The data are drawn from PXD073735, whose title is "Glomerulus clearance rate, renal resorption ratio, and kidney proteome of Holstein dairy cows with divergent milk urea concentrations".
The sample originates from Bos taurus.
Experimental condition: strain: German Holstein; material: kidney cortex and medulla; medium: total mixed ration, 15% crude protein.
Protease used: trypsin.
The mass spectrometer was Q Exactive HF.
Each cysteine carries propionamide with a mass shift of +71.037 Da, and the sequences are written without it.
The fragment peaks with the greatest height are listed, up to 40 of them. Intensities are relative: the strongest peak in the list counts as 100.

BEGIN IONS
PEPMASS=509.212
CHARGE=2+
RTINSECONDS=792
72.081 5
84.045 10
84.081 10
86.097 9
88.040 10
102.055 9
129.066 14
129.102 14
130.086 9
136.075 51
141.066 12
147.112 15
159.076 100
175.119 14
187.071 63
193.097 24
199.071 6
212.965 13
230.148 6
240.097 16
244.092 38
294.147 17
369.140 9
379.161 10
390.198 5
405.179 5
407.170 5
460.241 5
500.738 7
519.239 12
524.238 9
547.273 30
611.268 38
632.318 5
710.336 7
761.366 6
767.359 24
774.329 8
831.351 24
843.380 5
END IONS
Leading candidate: DAGYSTEM[Oxidation]K
Est. probability: 0.99
Mods: oxidation on M8
Chemical formula: C41H64N10O18S
Calculated mass: 1016.4121 Da
Matched intensity: 78%
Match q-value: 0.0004
Source protein: Mitochondrial enolase superfamily member 1 (ENOSF1, Q2KIA9)
Species: Bos taurus
Identified fragments: y(1) = 147.11, y(2) = 294.15, y(4) = 524.24, y(5) = 611.27, y(6) = 774.33, y(7) = 831.35, b(2) = 187.07, b(3) = 244.09, y(1)-H2O = 129.10, y(1)-NH3 = 130.09, y(2)-CH4SO = 230.15, y(3)-H2O = 405.18, y(4)-CH4SO = 460.24, y(5)-CH4SO = 547.27, y(6)-CH4SO = 710.34, y(7)-CH4SO = 767.36, y(7)-H2O 2+ = 407.17, a(1) = 88.04, a(2) = 159.08, internal AG = 129.07, internal AGYS = 379.16, E-H2O immonium = 84.05, K-NH3 immonium = 84.08, E immonium = 102.06, Y immonium = 136.08
Further peaks fit a co-eluting peptide: EQEIEDQK, 2+, precursor 509.74. Ions: y(3) = 390.20, y(4) = 519.24, y(5) = 632.32, y(6) = 761.37